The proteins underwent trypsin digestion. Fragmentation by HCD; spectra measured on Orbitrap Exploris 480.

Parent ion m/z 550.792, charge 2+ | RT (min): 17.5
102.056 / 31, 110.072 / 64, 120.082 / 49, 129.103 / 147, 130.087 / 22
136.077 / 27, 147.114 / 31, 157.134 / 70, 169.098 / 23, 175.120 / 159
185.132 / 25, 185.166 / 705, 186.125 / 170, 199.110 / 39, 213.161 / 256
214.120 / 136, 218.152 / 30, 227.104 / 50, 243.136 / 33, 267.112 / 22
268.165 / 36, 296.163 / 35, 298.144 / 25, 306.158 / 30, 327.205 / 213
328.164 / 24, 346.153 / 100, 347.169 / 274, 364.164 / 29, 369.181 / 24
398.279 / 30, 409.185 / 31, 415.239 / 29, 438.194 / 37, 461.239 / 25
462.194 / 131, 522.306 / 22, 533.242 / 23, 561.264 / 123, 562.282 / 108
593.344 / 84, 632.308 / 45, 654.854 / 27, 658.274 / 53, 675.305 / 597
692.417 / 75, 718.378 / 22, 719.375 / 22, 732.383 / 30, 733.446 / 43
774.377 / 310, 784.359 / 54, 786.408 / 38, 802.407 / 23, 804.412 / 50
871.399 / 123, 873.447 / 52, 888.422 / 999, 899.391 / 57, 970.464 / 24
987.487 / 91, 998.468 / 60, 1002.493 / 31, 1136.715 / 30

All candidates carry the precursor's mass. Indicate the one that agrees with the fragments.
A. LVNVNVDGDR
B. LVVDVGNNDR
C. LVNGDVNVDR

The answer is A.

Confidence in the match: near certain, 99%
Annotated peaks:
* 175.120 = y1
* 347.169 = y3
* 462.194 = y4
* 561.264 = y5
* 675.305 = y6
* 774.377 = y7
* 888.422 = y8
* 987.487 = y9
* 213.161 = b2
* 327.205 = b3
* 658.274 = y6-NH3
* 871.399 = y8-NH3
* 970.464 = y9-NH3
* 522.306 = b5-H2O
* 185.166 = a2
* 186.125 = int(VN-CO)
* 214.120 = int(VN)
* 328.164 = int(NVN)